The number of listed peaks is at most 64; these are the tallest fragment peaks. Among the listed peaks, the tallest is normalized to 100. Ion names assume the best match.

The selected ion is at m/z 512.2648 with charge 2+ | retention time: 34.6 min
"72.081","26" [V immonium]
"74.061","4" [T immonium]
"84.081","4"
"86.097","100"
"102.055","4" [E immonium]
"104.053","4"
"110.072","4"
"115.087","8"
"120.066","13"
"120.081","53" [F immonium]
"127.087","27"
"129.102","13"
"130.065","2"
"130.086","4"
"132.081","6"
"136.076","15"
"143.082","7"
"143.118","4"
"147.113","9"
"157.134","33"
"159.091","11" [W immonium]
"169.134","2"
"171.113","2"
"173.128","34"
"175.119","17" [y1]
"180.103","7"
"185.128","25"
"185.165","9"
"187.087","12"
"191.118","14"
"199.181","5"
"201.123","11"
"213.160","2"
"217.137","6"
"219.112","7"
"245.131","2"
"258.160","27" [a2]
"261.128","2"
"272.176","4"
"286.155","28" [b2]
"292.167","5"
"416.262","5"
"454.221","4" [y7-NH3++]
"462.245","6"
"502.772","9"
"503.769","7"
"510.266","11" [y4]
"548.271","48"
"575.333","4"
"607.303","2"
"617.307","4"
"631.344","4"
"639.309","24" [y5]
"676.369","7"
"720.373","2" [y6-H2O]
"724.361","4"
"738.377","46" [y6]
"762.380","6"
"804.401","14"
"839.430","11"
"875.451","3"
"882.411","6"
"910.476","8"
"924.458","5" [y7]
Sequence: VWVESTFR (prob. 98%)
Formula: C48H70N12O13 | Theoretical neutral mass: 1022.5185 Da | Error: -3.4 ppm | Share of listed intensity explained: 32% | Protein's organism: Psylliodes chrysocephalus | Precursor neutral mass: 1022.515 Da | Residues the ladder does not order: S5-F7

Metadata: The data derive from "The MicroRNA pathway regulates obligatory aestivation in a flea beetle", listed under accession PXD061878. The sample was obtained from Psylliodes chrysocephalus. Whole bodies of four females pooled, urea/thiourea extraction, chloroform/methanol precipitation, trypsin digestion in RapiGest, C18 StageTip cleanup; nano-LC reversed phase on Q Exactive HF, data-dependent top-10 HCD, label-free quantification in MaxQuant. Sample conditions: material: whole body, adult females (pool of 4). Digestion enzyme: trypsin. Precursor fragmentation: HCD.